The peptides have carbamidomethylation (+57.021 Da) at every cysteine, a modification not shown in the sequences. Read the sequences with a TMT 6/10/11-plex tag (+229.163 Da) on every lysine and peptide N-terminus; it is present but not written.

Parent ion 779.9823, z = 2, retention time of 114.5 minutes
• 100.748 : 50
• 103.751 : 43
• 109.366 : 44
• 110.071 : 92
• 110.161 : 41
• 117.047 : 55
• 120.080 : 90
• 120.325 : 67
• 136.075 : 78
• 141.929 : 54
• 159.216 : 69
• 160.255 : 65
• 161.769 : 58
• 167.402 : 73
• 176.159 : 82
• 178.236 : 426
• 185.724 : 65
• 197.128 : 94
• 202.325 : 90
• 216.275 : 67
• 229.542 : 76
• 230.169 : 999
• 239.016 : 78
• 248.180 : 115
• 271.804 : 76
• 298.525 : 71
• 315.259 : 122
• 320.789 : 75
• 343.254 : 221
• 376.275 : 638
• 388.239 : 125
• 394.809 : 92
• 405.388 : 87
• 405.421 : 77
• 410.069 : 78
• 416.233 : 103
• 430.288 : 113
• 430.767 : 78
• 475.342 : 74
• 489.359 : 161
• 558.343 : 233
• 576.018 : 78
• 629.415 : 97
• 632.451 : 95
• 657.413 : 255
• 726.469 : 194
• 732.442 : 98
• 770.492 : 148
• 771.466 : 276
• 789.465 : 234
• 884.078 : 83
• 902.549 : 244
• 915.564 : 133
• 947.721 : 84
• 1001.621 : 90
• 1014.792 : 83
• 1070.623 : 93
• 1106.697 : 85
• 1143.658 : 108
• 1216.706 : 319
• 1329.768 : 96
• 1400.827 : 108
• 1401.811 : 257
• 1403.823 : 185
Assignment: ISQVLGNEIK (prob. 99%)
Modified residues: only the fixed ones; Chemical formula: C64[13C]8H125N15[15N]2O20; Theoretical neutral mass: 1557.9496 Da; Error: +0.3 ppm; Intensity explained: 48%; From protein: Tumor protein p53-inducible protein 11 (TP53I11, A0ABI7Y6M2); Species: Felis catus; Observed mass: 1557.950 Da
What each peak is: 230.17 is whole tag, 315.26 is a1, 343.25 is b1, 376.28 is y1, 430.29 is b2, 489.36 is y2, 558.34 is b3, 629.42 is a4, 657.41 is b4, 732.44 is y4, 770.49 is b5, 771.47 is prec-NH3^2, 789.47 is y5, 902.55 is y6, 1001.62 is y7, 1216.71 is y9

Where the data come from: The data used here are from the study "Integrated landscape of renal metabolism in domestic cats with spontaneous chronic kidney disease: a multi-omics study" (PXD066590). The sample derives from Felis catus. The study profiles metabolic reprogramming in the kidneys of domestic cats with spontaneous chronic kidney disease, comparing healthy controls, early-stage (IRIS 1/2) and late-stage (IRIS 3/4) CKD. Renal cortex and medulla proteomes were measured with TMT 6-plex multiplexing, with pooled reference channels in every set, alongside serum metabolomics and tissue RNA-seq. Conditions of this sample: material: kidney cortex. For digestion, trypsin was used. Spectrometer: Orbitrap Fusion Lumos.